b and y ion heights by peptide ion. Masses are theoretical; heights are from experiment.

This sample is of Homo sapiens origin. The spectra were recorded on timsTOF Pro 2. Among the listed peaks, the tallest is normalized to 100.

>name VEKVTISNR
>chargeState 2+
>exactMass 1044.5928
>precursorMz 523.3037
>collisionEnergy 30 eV
#m/z,INTENSITY,Ion
229.12,13,b_2
289.16,18,y_2
357.21,17,b_3
376.19,17,y_3
489.28,14,y_4
590.33,100,y_5
689.39,50,y_6
817.49,37,y_7
946.53,6,y_8

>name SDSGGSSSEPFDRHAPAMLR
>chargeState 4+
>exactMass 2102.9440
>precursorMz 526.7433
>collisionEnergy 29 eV
#m/z,INTENSITY,Ion
290.10,26,b_3
419.24,22,y_3
476.27,58,y_8^2+
490.28,8,y_4
587.33,54,y_5
607.32,36,y_10^2+
655.84,100,y_11^2+
658.37,41,y_6
720.36,23,y_12^2+
759.32,49,b_15^2+
763.88,32,y_13^2+
795.43,42,y_7
807.40,61,y_14^2+
807.84,24,b_16^2+
843.36,20,b_17^2+
850.91,26,y_15^2+
879.42,19,y_16^2+
907.93,24,y_17^2+

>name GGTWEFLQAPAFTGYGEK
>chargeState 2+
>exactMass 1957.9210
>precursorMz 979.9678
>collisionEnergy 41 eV
#m/z,INTENSITY,Ion
216.10,6,b_3
276.16,8,y_2
333.18,23,y_3
402.18,5,b_4
496.24,4,y_4
531.22,18,b_5
553.26,17,y_5
654.31,19,y_6
678.29,26,b_6
791.37,34,b_7
801.38,12,y_7
872.41,5,y_8
919.43,29,b_8
969.47,100,y_9
990.47,49,b_9
1040.50,67,y_10
1087.52,3,b_10
1158.56,3,b_11
1168.56,27,y_11
1281.65,14,y_12
1305.63,3,b_12
1406.67,2,b_13
1428.72,7,y_13
1463.70,1,b_14
1557.76,3,y_14
1626.76,1,b_15

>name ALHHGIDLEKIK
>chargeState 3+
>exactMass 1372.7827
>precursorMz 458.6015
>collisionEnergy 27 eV
#m/z,INTENSITY,Ion
322.19,30,b_3
388.29,43,y_3
429.24,40,b_8^2+
458.28,39,y_8^2+
459.25,55,b_4
516.27,92,b_5
517.33,18,y_4
526.81,74,y_9^2+
595.34,40,y_10^2+
629.35,47,b_6
630.42,22,y_5
651.88,50,y_11^2+
744.38,100,b_7
745.45,36,y_6
857.46,50,b_8
915.55,31,y_8
986.51,40,b_9
1052.61,28,y_9

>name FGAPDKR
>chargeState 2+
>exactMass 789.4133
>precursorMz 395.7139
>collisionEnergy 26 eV
#m/z,INTENSITY,Ion
205.10,11,b_2
276.13,11,b_3
303.21,54,y_2
418.24,14,y_3
488.21,5,b_5
515.29,69,y_4
586.33,24,y_5
643.35,100,y_6

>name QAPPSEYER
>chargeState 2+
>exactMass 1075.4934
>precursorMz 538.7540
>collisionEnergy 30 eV
#m/z,INTENSITY,Ion
304.16,93,y_2
467.22,44,y_3
596.27,20,y_4
683.30,34,y_5
780.35,100,y_6
877.41,96,y_7
948.44,64,y_8

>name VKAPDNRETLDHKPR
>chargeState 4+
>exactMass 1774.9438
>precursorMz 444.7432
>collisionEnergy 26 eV
#m/z,INTENSITY,Ion
228.17,53,b_2
272.17,45,y_2
299.21,19,b_3
400.27,32,y_3
498.27,27,y_8^2+
537.33,100,y_4
625.33,38,b_6
633.34,16,y_10^2+
652.35,43,y_5
690.85,68,y_11^2+
739.38,56,y_12^2+
765.44,34,y_6
774.90,33,y_13^2+
866.48,26,y_7
995.53,19,y_8

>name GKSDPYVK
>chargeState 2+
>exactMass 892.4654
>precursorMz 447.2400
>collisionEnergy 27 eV
#m/z,INTENSITY,Ion
246.18,65,y_2
388.18,100,b_4
409.24,74,y_3
506.30,57,y_4
621.32,53,y_5
648.30,23,b_6
708.36,70,y_6
747.37,19,b_7

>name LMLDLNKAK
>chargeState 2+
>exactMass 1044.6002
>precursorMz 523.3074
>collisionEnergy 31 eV
#m/z,INTENSITY,Ion
346.24,26,y_3
460.29,38,y_4
473.24,14,b_4
573.37,39,y_5
688.40,100,y_6
801.48,36,y_7
899.50,23,b_8
932.52,52,y_8

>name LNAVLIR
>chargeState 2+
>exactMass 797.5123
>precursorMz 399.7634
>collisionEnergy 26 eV
#m/z,INTENSITY,Ion
228.13,11,b_2
288.20,21,y_2
299.17,12,b_3
398.24,15,b_4
401.29,34,y_3
500.36,25,y_4
511.32,7,b_5
571.39,100,y_5
685.44,39,y_6

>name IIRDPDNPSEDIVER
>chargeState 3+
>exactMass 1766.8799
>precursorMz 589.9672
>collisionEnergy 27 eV
#m/z,INTENSITY,Ion
249.66,67,b_4^2+
298.18,5,b_5^2+
304.16,40,y_2
355.70,50,b_6^2+
383.28,35,b_3
403.23,59,y_3
412.72,44,b_7^2+
461.24,35,b_8^2+
472.74,94,y_8^2+
498.30,39,b_4
516.31,47,y_4
569.28,39,b_10^2+
626.79,39,b_11^2+
631.34,76,y_5
693.31,29,y_12^2+
710.38,84,b_6
760.38,100,y_6
771.36,42,y_13^2+
824.43,93,b_7
827.91,73,y_14^2+
847.42,80,y_7
944.47,58,y_8
1008.51,16,b_9
1058.51,34,y_9

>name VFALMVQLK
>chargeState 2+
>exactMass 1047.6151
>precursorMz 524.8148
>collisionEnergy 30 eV
#m/z,INTENSITY,Ion
247.14,39,b_2
260.20,92,y_2
318.18,25,b_3
388.26,78,y_3
431.27,57,b_4
487.32,100,y_4
562.31,52,b_5
618.36,80,y_5
731.45,35,y_6
802.49,27,y_7
949.55,31,y_8

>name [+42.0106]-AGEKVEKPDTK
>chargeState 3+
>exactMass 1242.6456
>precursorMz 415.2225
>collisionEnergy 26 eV
#m/z,INTENSITY,Ion
248.16,46,y_2
300.12,28,b_3
363.19,30,y_3
428.21,20,b_4
460.24,100,y_4
472.77,43,y_8^2+
498.75,96,b_9^2+
527.28,33,b_5
565.81,47,y_10^2+
588.34,28,y_5
656.33,44,b_6
717.38,36,y_6
816.45,75,y_7
944.54,47,y_8

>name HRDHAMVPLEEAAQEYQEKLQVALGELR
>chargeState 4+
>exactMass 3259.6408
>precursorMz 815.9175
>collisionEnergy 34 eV
#m/z,INTENSITY,Ion
309.15,59,b_5^2+
374.67,64,b_6^2+
417.25,57,y_3
424.20,100,b_7^2+
472.73,73,b_8^2+
587.35,73,y_5
593.79,73,b_10^2+
617.29,20,b_5
658.31,54,b_11^2+
658.39,77,y_6
693.83,54,b_12^2+
729.35,50,b_13^2+
748.33,67,b_6
757.46,42,y_7
793.38,68,b_14^2+
838.45,95,y_14^2+
847.40,91,b_7
857.90,73,b_15^2+
885.52,8,y_8
902.48,60,y_15^2+
938.00,70,y_16^2+
973.52,55,y_17^2+
998.60,46,y_9
1038.04,48,y_18^2+
1057.54,15,b_9
1067.98,9,b_18^2+
1159.11,37,y_20^2+
1207.63,46,y_21^2+